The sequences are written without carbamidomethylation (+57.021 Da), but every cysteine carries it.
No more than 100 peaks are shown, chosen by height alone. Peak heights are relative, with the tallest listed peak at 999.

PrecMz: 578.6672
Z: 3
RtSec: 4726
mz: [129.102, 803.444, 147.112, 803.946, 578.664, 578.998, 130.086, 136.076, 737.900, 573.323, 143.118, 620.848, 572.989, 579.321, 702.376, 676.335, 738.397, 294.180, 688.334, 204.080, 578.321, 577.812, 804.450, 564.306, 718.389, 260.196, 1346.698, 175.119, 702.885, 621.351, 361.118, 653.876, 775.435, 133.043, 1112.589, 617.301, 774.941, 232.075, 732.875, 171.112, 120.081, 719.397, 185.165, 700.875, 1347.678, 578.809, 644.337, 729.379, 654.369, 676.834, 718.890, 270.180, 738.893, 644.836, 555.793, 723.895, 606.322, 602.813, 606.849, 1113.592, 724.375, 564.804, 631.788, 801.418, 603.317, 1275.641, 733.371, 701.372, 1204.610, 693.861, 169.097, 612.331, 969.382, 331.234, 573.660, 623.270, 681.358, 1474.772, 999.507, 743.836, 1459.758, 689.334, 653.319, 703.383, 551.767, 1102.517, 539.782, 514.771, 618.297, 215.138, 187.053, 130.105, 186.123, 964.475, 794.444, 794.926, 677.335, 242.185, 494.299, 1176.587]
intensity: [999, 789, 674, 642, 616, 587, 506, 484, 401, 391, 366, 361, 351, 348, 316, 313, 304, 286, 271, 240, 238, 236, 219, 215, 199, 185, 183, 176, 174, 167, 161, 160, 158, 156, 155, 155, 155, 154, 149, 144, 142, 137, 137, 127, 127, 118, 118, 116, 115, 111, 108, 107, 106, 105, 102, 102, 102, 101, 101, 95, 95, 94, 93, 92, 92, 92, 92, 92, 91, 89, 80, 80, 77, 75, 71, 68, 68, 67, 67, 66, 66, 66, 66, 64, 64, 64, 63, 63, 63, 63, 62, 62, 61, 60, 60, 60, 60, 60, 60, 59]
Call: KGIEISERDVIYAIK (confidence 99%)
Molecular formula: C78H132N20O24 | Calculated mass: 1732.9723 Da | Protein match: PhoH-like protein (BATR1942_10980, A0ABN3ZC73) | Position in protein: 72-86 | Order taken from the database: I5-D9
Peak identities: [(147.112, "y1"), (260.196, "y2"), (331.234, "y3"), (494.299, "y4"), (653.876, "y11^2+"), (718.389, "y12^2+"), (774.941, "y13^2+"), (803.444, "y14^2+"), (186.123, "b2"), (514.771, "b9^2+"), (564.306, "b10^2+"), (620.848, "b11^2+"), (702.376, "b12^2+"), (1474.772, "b13"), (737.900, "b13^2+"), (794.444, "b14^2+"), (129.102, "y1-H2O"), (130.086, "y1-NH3"), (242.185, "y2-H2O"), (794.926, "y14-NH3^2+"), (169.097, "b2-NH3"), (555.793, "b10-NH3^2+"), (612.331, "b11-NH3^2+"), (693.861, "b12-NH3^2+"), (729.379, "b13-NH3^2+"), (572.989, "prec-NH3^3+"), (578.664, "prec^3+"), (143.118, "int(GI-CO)"), (171.112, "int(GI)"), (136.076, "imm(Y)"), (130.105, "y1-H2O M+1"), (564.804, "b10^2+ M+1"), (573.323, "prec-NH3^3+ M+1"), (573.660, "prec-NH3^3+ M+2"), (578.998, "prec^3+ M+1"), (621.351, "b11^2+ M+1"), (718.890, "y12^2+ M+1"), (719.397, "y12^2+ M+2"), (738.397, "b13^2+ M+1"), (738.893, "b13^2+ M+2"), (803.946, "y14^2+ M+1"), (804.450, "y14^2+ M+2")]

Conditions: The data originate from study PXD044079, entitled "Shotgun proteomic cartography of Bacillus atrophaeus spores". The sample was taken from Bacillus atrophaeus ATCC 9372. Protease for the digest: trypsin. Acquisition instrument: Q Exactive HF.